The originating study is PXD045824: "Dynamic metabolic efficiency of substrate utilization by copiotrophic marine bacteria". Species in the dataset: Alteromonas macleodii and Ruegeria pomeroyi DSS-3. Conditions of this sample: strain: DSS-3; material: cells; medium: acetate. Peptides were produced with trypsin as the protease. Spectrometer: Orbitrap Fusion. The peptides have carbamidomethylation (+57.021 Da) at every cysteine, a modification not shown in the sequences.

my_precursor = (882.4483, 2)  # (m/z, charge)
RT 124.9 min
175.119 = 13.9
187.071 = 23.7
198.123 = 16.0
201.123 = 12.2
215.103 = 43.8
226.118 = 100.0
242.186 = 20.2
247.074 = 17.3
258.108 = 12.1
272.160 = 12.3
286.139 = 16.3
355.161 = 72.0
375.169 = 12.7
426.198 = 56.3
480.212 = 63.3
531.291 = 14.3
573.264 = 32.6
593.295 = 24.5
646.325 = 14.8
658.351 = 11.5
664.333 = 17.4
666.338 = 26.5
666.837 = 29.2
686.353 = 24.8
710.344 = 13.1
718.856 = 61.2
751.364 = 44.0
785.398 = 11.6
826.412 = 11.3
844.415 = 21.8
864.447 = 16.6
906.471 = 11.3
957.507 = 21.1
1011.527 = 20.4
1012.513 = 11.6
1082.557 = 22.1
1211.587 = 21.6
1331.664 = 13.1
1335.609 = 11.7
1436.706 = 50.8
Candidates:
  VDIPQEAFISALKMDS (secure, 99%)
Modified residues: none
Molecular formula: C78H126N18O26S
Monoisotopic mass: 1762.8811 Da
Backbone bonds with an ion: 9 of 15
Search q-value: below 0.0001
Observed mass: 1762.882 Da
Residues the ladder does not order: V1-D2, P4-Q5, A7-F8, K13-S16
Peak assignments:
175.119 = 13.9 <?>
187.071 = 23.7 <?>
198.123 = 16.0 <?>
201.123 = 12.2 <?>
215.103 = 43.8 <b2>
226.118 = 100.0 <?>
242.186 = 20.2 <?>
247.074 = 17.3 <?>
258.108 = 12.1 <?>
272.160 = 12.3 <internal-ISA>
286.139 = 16.3 <?>
355.161 = 72.0 <internal-PQE>
375.169 = 12.7 <internal-KMD>
426.198 = 56.3 <internal-PQEA>
480.212 = 63.3 <y4>
531.291 = 14.3 <?>
573.264 = 32.6 <internal-PQEAF>
593.295 = 24.5 <y5>
646.325 = 14.8 <y6-18>
658.351 = 11.5 <?>
664.333 = 17.4 <y6>
666.338 = 26.5 <?>
666.837 = 29.2 <?>
686.353 = 24.8 <internal-PQEAFI>
710.344 = 13.1 <y13-17^2>
718.856 = 61.2 <y13^2>
751.364 = 44.0 <y7>
785.398 = 11.6 <?>
826.412 = 11.3 <?>
844.415 = 21.8 <?>
864.447 = 16.6 <y8>
906.471 = 11.3 <?>
957.507 = 21.1 <?>
1011.527 = 20.4 <?>
1012.513 = 11.6 <?>
1082.557 = 22.1 <y10>
1211.587 = 21.6 <y11>
1331.664 = 13.1 <?>
1335.609 = 11.7 <?>
1436.706 = 50.8 <y13>